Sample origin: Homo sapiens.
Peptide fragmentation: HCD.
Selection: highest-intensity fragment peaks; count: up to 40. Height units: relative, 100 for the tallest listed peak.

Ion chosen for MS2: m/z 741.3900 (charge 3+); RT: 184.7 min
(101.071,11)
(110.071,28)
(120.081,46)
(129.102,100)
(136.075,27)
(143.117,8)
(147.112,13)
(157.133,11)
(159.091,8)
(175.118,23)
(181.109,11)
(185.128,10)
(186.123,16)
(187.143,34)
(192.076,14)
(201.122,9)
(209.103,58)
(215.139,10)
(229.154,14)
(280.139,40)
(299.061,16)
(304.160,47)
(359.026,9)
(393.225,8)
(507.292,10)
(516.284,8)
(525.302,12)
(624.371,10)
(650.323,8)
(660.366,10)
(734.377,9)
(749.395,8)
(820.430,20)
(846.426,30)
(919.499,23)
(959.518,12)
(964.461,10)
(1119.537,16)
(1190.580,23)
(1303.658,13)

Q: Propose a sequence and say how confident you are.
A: AHALAEGLGVIAC(cam)IGEKLDER 99%

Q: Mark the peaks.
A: y1 = 175.12, y2 = 304.16, y5 = 660.37, y7 = 846.43, y8 = 959.52, y9 = 1119.54, y10 = 1190.58, y11 = 1303.66, b2 = 209.10, b3 = 280.14, b4 = 393.23, b7 = 650.32, b9 = 820.43, b10 = 919.50, a2 = 181.11, int(AL-CO) = 157.13, int(AL) = 185.13, imm H = 110.07